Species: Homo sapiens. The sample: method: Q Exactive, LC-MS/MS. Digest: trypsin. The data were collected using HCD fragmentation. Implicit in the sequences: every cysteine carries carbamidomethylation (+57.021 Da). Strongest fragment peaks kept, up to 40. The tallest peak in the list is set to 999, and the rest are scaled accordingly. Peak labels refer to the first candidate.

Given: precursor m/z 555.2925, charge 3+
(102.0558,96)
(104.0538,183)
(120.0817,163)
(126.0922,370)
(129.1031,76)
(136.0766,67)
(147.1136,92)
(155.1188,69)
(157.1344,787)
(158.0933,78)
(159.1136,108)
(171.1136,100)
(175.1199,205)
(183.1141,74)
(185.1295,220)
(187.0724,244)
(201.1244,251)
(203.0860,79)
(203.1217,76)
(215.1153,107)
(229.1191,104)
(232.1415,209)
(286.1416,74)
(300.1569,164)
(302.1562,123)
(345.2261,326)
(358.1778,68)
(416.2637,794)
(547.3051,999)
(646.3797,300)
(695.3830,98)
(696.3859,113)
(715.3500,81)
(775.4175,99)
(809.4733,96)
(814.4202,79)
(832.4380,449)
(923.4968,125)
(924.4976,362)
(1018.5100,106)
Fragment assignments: 175.1199 is y_1, 232.1415 is y_2, 345.2261 is y_3, 416.2637 is y_4, 547.3051 is y_5, 646.3797 is y_6, 775.4175 is y_7, 300.1569 is b_3, 158.0933 is y_1-NH3, 215.1153 is y_2-NH3, 715.3500 is b_7-H2O, 358.1778 is b_7-H2O(2+), 814.4202 is b_8-H2O, 185.1295 is a_2, 832.4380 is prec(2+), 171.1136 is IG internal, 187.0724 is GE internal, 201.1244 is EV-CO internal, 203.0860 is MA internal, 229.1191 is EV internal, 286.1416 is VGE internal, 302.1562 is VMA internal, 102.0558 is imm(E), 104.0538 is imm(M)
Putative IDs: {"[Acetyl]-IGSSMKSVGEVMAIGR": "almost certain"}
PTMs: acetylation on the N-terminus; Calculated mass: 1662.8433 Da; Explained intensity: 66%; Bond coverage: 8 of 15; Protein match: Carbamoyl-phosphate synthase [ammonia], mitochondrial (CPS1, P31327); Residues: 788-803; Organism: Homo sapiens